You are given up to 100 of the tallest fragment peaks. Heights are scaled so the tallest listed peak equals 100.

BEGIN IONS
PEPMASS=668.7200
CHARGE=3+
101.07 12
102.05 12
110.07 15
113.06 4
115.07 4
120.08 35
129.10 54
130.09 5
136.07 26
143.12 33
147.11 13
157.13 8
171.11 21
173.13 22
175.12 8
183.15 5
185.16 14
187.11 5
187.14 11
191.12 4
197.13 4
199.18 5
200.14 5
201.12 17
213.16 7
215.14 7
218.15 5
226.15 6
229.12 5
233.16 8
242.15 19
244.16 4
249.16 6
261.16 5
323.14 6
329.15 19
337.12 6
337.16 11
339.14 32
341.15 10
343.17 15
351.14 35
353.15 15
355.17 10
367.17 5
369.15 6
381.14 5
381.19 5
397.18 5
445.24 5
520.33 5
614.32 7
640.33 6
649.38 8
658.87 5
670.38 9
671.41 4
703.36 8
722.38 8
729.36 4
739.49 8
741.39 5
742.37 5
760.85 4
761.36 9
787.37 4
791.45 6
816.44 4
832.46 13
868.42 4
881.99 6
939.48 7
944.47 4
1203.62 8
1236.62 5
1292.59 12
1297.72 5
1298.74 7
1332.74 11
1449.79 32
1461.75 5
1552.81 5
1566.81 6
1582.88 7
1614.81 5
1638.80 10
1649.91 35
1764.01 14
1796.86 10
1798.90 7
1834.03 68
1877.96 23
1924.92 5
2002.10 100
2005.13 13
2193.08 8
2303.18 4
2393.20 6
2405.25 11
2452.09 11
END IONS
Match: AVAISLPKGVVEVTHDLQK (fairly confident)
Modified residues: none | Molecular formula: C90H154N24O27 | Error: -1.7 ppm | Order not shown by the fragments: A1-V2, S5-L6, P7-V13, H15-Q18
Fragment annotation: [(101.07, "immonium Q"), (102.05, "immonium E"), (110.07, "immonium H"), (129.10, "y1-H2O"), (130.09, "y1-NH3"), (143.12, "a2"), (147.11, "y1"), (171.11, "b2"), (242.15, "b3"), (640.33, "y5"), (741.39, "y6"), (881.99, "y16(2+)"), (1449.79, "y13"), (1649.91, "y15"), (1834.03, "y17")]

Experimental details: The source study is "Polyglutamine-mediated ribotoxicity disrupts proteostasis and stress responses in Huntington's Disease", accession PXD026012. The study's record names Homo sapiens and Mus musculus. Experimental condition: method: HCD, Orbitrap MS/MS peak list (MaxQuant). Cleavage enzyme: trypsin. Processing: isotope clusters collapsed and converted to charge 1; other peaks left as measured.